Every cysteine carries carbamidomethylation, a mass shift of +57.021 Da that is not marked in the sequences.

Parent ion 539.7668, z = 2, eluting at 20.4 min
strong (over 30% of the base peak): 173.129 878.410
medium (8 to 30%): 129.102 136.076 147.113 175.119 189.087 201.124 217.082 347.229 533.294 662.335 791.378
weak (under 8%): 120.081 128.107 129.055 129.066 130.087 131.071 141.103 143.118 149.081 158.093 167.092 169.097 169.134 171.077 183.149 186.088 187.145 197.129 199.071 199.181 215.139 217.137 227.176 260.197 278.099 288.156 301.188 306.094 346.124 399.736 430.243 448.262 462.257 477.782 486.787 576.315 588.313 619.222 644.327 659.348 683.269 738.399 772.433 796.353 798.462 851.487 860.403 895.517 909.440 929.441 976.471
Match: SLSEEADSLK (confidence 99%)
Mods: none
Mass error: +0.1 ppm
Intensity explained: 67%
Bonds covered: 8 of 9
Cleavage: one end was not made by the enzyme
Fragment ions:
  129.102 y1-H2O
  130.087 y1-NH3
  147.113 y1
  173.129 a2
  189.087 int. SE-CO
  199.071 int. SE-H2O
  201.124 b2
  217.082 int. SE
  260.197 y2
  288.156 b3
  346.124 int. SEE
  347.229 y3
  462.257 y4
  533.294 y5
  644.327 y6-H2O
  662.335 y6
  791.378 y7
  860.403 y8-H2O
  878.410 y8

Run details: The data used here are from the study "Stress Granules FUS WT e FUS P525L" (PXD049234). The sample analysed here came from Homo sapiens. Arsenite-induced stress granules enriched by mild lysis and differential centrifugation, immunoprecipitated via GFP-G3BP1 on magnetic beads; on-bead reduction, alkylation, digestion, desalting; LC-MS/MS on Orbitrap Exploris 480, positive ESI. Recorded for this sample: material: stress granule immunoprecipitate; genotype: FUS wild type; treatment: anti-GFP pull-down (GFP-G3BP1); stress: sodium arsenite 0.5 mM. Digest: trypsin. The fragmentation method was HCD, and the measurements were made on Orbitrap Exploris 480.